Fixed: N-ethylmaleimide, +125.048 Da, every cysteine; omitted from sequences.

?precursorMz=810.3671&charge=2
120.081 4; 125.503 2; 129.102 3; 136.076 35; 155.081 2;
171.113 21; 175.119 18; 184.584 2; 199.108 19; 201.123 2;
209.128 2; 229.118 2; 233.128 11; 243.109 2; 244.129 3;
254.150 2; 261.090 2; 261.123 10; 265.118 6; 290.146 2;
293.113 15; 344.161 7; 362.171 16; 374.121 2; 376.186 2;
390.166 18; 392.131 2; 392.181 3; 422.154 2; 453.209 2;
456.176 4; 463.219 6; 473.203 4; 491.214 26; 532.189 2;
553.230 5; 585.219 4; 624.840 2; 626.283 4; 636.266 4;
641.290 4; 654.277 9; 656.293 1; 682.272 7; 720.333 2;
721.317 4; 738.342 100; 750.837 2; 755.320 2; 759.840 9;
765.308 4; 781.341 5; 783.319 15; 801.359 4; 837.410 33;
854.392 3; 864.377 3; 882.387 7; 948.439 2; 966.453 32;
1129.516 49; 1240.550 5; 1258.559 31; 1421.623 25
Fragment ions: 175.119 y(1) +R | 290.146 y(2) +D | 453.209 y(3) +Y | 641.290 y(5) +ST | 738.342 y(6) +P | 837.410 y(7) +V | 966.453 y(8) +E | 1129.516 y(9) +Y | 1258.559 y(10) +E | 1421.623 y(11) +Y | 759.840 y(12)^2 +P | 199.108 b(2) +TP | 362.171 b(3) +Y | 491.214 b(4) +E | 654.277 b(5) +Y | 783.319 b(6) +E | 882.387 b(7) +V | 720.333 y(6)-H2O | 721.317 y(6)-NH3 | 948.439 y(8)-H2O | 1240.550 y(10)-H2O | 750.837 y(12)-H2O^2 | 344.161 b(3)-H2O | 473.203 b(4)-H2O | 636.266 b(5)-H2O | 765.308 b(6)-H2O | 864.377 b(7)-H2O | 171.113 a(2) | 463.219 a(4) | 626.283 a(5) | 755.320 a(6) | 854.392 a(7) | 801.359 p-H2O^2 | 201.123 int EV-CO | 229.118 int EV | 233.128 int PY-CO | 261.123 int PY | 265.118 int TY | 293.113 int YE | 390.166 int PYE | 392.181 int YEV | 422.154 int EYE | 456.176 int YEY | 553.230 int PYEY | 585.219 int YEYE | 682.272 int PYEYE | 781.341 int PYEYEV | 136.076 Y immonium
Potential peptides:
#1 TPYEYEVPSTYDR (prob. 99%)
Modified residues: none; Calculated mass: 1618.7151 Da; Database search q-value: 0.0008; Precursor neutral mass: 1618.720 Da; Peptide ends: one end was not made by the enzyme; Residues the ladder does not order: S9-T10

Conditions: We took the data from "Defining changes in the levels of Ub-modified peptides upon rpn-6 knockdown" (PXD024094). The analysed material came from Caenorhabditis elegans. Proteins were digested with trypsin. Precursors were fragmented using HCD; instrument: Q Exactive HF.